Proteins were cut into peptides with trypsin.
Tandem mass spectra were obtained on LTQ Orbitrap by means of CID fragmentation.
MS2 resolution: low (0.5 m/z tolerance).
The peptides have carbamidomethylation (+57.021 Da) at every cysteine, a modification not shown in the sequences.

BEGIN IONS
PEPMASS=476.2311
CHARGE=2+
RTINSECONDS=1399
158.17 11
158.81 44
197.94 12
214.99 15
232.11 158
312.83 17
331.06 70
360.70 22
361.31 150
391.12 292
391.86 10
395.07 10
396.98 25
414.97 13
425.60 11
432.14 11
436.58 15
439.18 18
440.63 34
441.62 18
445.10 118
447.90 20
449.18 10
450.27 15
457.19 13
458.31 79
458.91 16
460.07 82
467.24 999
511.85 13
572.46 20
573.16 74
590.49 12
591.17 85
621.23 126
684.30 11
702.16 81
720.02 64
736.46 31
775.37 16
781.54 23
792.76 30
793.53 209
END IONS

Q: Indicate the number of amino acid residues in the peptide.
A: 9 residues long.

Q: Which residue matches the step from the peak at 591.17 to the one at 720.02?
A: A residue mass of 129.04, that of glutamate (E), matches the observed gap of 128.85.

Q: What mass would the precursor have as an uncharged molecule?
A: Evaluating 2 × (m/z − 1.00728) gives 950.448 Da.

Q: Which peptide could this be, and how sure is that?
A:
1) GTGDFLEGR (99%)

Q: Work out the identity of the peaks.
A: [(158.81, "b(2)+"), (232.11, "y(2)+"), (331.06, "b(4)+"), (361.31, "y(3)+"), (396.98, "y(7)++"), (460.07, "b(5)-H2O+"), (467.24, "p-H2O++"), (573.16, "b(6)-H2O+"), (591.17, "b(6)+"), (621.23, "y(5)+"), (702.16, "b(7)-H2O+"), (720.02, "b(7)+"), (736.46, "y(6)+"), (793.53, "y(7)+")]